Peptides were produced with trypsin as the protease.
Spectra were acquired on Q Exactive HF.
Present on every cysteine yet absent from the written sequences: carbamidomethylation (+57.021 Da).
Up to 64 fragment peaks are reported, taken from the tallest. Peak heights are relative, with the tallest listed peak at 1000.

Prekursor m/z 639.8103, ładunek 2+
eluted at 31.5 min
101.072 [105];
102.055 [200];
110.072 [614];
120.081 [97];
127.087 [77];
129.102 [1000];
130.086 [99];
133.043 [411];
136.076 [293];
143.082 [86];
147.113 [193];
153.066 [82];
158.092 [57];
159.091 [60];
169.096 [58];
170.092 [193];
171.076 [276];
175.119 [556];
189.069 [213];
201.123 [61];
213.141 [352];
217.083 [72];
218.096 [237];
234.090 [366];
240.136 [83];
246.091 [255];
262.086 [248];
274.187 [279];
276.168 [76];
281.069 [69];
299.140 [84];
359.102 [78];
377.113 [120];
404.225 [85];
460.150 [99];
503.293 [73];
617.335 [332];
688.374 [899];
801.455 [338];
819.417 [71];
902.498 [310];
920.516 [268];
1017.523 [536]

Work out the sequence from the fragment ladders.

In neutral form, the 2+ precursor at m/z 639.8103 has a mass of 1277.606 Da.

y ions: C-terminus first, starting mass water plus a proton (19.018):
y1 175.119: +156.101 = R
y2 276.168: +101.049 = T
y3 404.225: +128.057 = Q
y4 503.293: +99.068 = V
y5 617.335: +114.042 = N
y6 688.374: +71.039 = A
y7 801.455: +113.081 = L/I
y8 902.498: +101.043 = T
y9 1017.523: +115.025 = D
Last y -> MH+ (whole peptide): 261.09 = maybe C(+57.02) + T, or M(+15.99) + N; order not shown

In the b series, reading runs from the N-terminus and begins at a proton (1.007):
b2 262.086: +261.079 = maybe C(+57.02) + T, or M(+15.99) + N; order not shown
b3 377.113: +115.027 = D

So far the sequence reads <261.079>DTLANVQTR, with masses in place of the unread parts. L = Leu or Ile.

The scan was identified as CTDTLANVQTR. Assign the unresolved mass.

261.079 = C[Carbamidomethyl]T (calculated 261.078)
The whole peptide comes to 1277.603 Da, against 1277.606 measured.

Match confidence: very high
Marked peaks:
- 101.072: imm Q
- 133.043: a1
- 158.092: y1-17
- 175.119: y1
- 217.083: internal TD
- 234.090: a2
- 262.086: b2
- 276.168: y2
- 359.102: b3-18
- 377.113: b3
- 404.225: y3
- 460.150: b4-18
- 503.293: y4
- 617.335: y5
- 688.374: y6
- 801.455: y7
- 902.498: y8
- 1017.523: y9